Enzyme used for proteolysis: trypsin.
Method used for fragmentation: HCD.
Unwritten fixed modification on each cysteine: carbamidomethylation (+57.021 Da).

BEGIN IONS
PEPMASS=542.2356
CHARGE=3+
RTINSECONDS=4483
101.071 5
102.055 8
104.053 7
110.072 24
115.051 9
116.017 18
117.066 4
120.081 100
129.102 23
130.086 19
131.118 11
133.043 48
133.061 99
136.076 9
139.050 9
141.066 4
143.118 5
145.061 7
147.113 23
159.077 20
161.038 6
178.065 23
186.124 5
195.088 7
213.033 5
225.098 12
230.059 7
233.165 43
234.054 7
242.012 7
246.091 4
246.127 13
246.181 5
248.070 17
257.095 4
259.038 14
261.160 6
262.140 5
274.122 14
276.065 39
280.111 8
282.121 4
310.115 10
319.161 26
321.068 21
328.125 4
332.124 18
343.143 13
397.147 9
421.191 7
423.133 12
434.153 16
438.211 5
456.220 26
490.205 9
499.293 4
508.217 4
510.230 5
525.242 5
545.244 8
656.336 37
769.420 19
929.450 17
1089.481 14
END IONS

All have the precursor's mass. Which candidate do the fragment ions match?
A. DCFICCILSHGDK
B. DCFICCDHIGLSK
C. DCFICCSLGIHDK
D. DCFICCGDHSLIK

Chosen: A (DCFICCILSHGDK). Per candidate, the matched b and y ions number 11 for A, 7 for B, 8 for C and 7 for D.

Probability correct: 0.99
Annotation: 110.072 = immonium H, 120.081 = immonium F, 129.102 = y1-H2O, 130.086 = y1-NH3, 133.043 = immonium C(cam), 147.113 = y1, 248.070 = a2, 262.140 = y2, 276.065 = b2, 282.121 = internal SHG, 310.115 = internal HGD, 319.161 = y3, 397.147 = internal SHGD, 421.191 = internal CFI, 423.133 = b3, 434.153 = internal ICC, 438.211 = y4-H2O, 456.220 = y4, 525.242 = y5-H2O, 545.244 = y9^2, 656.336 = y6, 769.420 = y7, 929.450 = y8, 1089.481 = y9